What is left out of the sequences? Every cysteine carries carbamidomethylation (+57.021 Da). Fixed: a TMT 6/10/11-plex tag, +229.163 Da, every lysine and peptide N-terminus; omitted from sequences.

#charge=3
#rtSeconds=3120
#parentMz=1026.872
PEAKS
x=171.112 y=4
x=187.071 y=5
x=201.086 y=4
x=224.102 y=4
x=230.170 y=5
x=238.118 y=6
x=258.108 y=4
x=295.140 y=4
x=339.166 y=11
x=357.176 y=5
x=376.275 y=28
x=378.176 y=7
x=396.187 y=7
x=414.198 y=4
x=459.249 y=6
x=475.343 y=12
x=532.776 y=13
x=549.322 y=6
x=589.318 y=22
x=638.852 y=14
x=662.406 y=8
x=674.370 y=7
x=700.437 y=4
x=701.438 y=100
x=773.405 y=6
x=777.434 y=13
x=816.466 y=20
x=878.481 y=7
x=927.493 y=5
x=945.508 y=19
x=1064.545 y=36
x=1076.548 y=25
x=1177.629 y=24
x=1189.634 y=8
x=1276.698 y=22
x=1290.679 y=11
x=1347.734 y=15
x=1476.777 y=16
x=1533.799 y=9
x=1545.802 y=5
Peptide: GYVLDTGEIVAEGPSATLMEDPEVK
Certainty: almost certain, 99%
Explained intensity: 80% | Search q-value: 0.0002 | Protein: ABC transporter ATP-binding protein (DQK91_13675, A0A6P1ZGS9) | Location: 212-236 | Neutral mass: 3077.594 Da | Residues the ladder does not order: G1-V3, G7-E8, P14-A16, P22-E23
Identified fragments: {"701.438": "y4", "1064.545": "b8", "376.275": "y1", "1076.548": "y7", "1177.629": "b9", "1276.698": "b10", "816.466": "y5", "945.508": "y6", "1476.777": "b12", "1347.734": "b11", "777.434": "b5", "475.343": "y2", "1290.679": "y9", "1533.799": "b13", "1189.634": "y8", "662.406": "b4", "878.481": "b6", "549.322": "b3", "773.405": "y12^2", "230.170": "whole tag", "357.176": "VAEG internal", "187.071": "GE internal", "927.493": "y6-18", "1545.802": "y12", "201.086": "AE internal", "258.108": "AEG internal", "171.112": "VA internal"}

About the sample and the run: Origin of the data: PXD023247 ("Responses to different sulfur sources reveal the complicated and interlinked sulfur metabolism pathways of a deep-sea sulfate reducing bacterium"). The sample analysed here came from Oceanidesulfovibrio marinus. Sample details: run type: fraction series; strain: CS1; material: cells. Digestion protease: trypsin. The spectra come from Q Exactive Plus, and fragmentation was by HCD.